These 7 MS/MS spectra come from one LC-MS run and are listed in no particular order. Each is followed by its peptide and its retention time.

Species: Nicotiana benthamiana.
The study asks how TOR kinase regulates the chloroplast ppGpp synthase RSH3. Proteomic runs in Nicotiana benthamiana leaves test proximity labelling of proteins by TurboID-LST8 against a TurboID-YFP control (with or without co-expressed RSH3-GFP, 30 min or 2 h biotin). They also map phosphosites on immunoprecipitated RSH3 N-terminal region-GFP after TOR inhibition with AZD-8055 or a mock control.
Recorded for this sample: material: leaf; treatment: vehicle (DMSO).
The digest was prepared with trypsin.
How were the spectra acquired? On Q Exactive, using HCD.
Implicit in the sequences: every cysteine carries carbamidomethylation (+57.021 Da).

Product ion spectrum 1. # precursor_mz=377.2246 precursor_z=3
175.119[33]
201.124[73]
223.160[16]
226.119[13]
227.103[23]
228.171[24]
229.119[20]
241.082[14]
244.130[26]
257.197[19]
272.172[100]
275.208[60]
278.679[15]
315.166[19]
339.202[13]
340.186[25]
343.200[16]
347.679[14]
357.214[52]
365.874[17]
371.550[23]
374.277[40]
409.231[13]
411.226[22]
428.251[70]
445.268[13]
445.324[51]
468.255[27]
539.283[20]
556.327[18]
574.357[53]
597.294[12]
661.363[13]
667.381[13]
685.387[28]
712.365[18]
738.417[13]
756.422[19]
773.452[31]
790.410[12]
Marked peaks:
275.208: y2+ +KK
374.277: y3+ +V
223.160: y4++ +A
574.357: y5+ +E
773.452: y7+ +AQ
244.130: b2+ +KD
357.214: b3+ +I
428.251: b4+ +A
257.197: y2-H2O+
278.679: y5-H2O++
685.387: y6-NH3+
343.200: y6-NH3++
756.422: y7-NH3+
226.119: b2-H2O+
227.103: b2-NH3+
339.202: b3-H2O+
340.186: b3-NH3+
411.226: b4-NH3+
539.283: b5-NH3+
371.550: precursor-NH3+++
201.124: int(DI-CO)
228.171: int(VK)
229.119: int(DI)
Best candidate: KDIAQEAVKK (almost certain)
Retention time: 9.5 min

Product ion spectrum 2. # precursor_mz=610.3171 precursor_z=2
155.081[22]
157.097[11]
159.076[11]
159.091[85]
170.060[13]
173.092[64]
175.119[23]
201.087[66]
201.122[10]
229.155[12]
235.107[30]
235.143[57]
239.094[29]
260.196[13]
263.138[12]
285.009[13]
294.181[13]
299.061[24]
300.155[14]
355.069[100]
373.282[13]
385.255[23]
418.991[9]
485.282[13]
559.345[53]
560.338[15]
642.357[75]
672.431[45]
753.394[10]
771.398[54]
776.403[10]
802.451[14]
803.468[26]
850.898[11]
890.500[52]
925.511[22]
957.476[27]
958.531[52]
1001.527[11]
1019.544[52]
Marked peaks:
260.196: y2+ +LK
373.282: y3+ +I
559.345: y5+ +GE
672.431: y6+ +L
803.468: y7+ +M
890.500: y8+ +S
1019.544: y9+ +E
201.087: b2+ +AE
1001.527: y9-H2O+
173.092: a2+
300.155: int(LGE)
Best candidate: AEESMLGEILK (almost certain)
Retention time: 33.6 min

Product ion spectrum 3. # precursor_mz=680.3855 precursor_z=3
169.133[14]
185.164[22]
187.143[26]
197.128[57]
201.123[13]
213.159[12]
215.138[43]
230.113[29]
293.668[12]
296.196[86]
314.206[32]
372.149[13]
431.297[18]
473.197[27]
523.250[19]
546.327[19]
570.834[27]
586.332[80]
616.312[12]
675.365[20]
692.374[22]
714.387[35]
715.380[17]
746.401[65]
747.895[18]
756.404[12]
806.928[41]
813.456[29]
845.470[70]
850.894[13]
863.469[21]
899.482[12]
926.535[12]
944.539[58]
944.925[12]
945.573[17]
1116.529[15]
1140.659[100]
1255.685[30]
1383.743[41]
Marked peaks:
431.297: y4+
546.327: y5+ +D
675.365: y6+ +E
746.401: y7+ +A
845.470: y8+ +V
944.539: y9+ +V
1140.659: y11+ +PV
570.834: y11++
1255.685: y12+ +D
1383.743: y14+ +GA
692.374: y14++
756.404: y15++ +Q
806.928: y16++ +T
863.469: y17++ +I
215.138: b2+ +IT
314.206: b3+ +V
899.482: b9+
926.535: y9-H2O+
747.895: y15-NH3++
197.128: b2-H2O+
296.196: b3-H2O+
187.143: a2+
185.164: int(VI-CO)
201.123: int(TV)
213.159: int(VI)
230.113: int(TQ)
372.149: int(QGAD)
Best candidate: ITVITQGADPVVVAEDGKVK (almost certain)
Retention time: 27.0 min

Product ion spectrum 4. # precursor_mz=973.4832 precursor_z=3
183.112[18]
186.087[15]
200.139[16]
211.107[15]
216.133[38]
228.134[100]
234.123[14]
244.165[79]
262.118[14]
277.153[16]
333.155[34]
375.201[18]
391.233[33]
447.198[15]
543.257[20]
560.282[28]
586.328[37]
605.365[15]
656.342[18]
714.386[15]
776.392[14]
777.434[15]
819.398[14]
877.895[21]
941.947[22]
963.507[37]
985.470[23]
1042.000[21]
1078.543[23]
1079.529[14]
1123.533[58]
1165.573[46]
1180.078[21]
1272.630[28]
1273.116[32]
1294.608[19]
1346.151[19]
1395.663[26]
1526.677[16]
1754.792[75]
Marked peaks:
244.165: y2+ +PK
391.233: y3+ +F
605.365: y5+ +TL
963.507: y9+
1078.543: y10+ +D
1165.573: y11+ +S
1294.608: y12+ +E
1395.663: y13+ +T
1526.677: y14+ +M
1754.792: y16+ +PM
877.895: y16++
941.947: y17++ +K
985.470: y18++ +S
1042.000: y19++ +L
1123.533: y20++ +Y
1180.078: y21++ +I
1272.630: y23++ +GQ
1346.151: y24++ +F
228.134: b2+ +IN
375.201: b3+ +F
560.282: b5+ +GQ
211.107: b2-NH3+
543.257: b5-NH3+
656.342: b6-NH3+
819.398: b7-NH3+
200.139: a2+
186.087: int(GQ)
216.133: int(SK)
234.123: int(NF-CO)
262.118: int(NF)
277.153: int(IY)
333.155: int(FGQ)
447.198: int(NFGQ)
Best candidate: INFGQIYLSKPMMTESDGETATLFPK (almost certain)
Retention time: 42.6 min

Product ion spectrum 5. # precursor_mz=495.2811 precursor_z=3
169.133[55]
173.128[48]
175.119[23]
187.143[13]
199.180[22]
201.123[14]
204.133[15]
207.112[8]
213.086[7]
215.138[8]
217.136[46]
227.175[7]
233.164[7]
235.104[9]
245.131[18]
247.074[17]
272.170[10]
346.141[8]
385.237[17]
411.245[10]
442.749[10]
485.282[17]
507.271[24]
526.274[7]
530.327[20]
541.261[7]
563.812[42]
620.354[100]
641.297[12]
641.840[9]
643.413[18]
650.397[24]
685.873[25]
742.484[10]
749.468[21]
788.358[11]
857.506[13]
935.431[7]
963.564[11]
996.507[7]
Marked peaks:
175.119: y1+ +R
272.170: y2+ +P
385.237: y6++
442.749: y7++ +D
507.271: y8++ +E
563.812: y9++ +I
620.354: y10++ +L
685.873: y11++ +M
245.131: b2+ +LM
411.245: y3-NH3+
996.507: y8-NH3+
217.136: a2+
199.180: int(LI-CO)
227.175: int(LI)
Best candidate: LMLIEDEVIRPR (almost certain)
Retention time: 30.1 min

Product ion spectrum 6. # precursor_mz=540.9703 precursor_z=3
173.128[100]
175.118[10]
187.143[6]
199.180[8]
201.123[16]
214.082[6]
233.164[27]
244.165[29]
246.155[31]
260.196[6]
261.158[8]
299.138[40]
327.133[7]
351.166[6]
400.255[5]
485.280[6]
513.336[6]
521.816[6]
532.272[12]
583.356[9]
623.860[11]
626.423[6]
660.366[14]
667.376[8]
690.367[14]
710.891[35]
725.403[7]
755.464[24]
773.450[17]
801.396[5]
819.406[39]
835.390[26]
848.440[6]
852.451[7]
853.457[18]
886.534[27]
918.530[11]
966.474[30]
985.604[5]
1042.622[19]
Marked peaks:
532.272: y5+
660.366: y6+ +K
773.450: y7+ +L
886.534: y8+ +L
985.604: y9+ +V
1042.622: y10+ +G
521.816: y10++
623.860: y12++ +GF
667.376: y13++ +S
710.891: y14++ +S
201.123: b2+ +SI
173.128: a2+
Best candidate: SISSGFGVLLKEQGAK (almost certain)
Retention time: 28.6 min

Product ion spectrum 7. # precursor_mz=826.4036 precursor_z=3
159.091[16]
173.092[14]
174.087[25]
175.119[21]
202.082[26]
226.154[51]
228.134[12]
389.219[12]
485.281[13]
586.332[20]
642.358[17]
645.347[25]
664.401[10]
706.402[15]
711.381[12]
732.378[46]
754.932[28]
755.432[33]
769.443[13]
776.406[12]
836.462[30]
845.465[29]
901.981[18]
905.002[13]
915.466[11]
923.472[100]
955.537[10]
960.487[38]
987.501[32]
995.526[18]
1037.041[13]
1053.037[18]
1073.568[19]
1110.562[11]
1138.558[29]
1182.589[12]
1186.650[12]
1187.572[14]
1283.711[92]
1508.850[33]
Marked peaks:
175.119: y1+ +R
645.347: y5+
732.378: y6+ +S
845.465: y7+ +L
960.487: y8+ +D
1073.568: y9+ +L
1186.650: y10+ +L
1283.711: y11+ +P
642.358: y11++
706.402: y12++ +K
1508.850: y13+ +P
754.932: y13++
836.462: y14++ +Y
901.981: y15++ +M
1138.558: y19++
202.082: b2+ +NS
174.087: a2+
226.154: int(PK)
228.134: int(NL)
389.219: int(YPK)
664.401: int(PKPLLD)
159.091: immonium W
755.432: y13++ iso1
Best candidate: NSGDDWMYPKPLLDLSGWNLR (almost certain)
Retention time: 48.7 min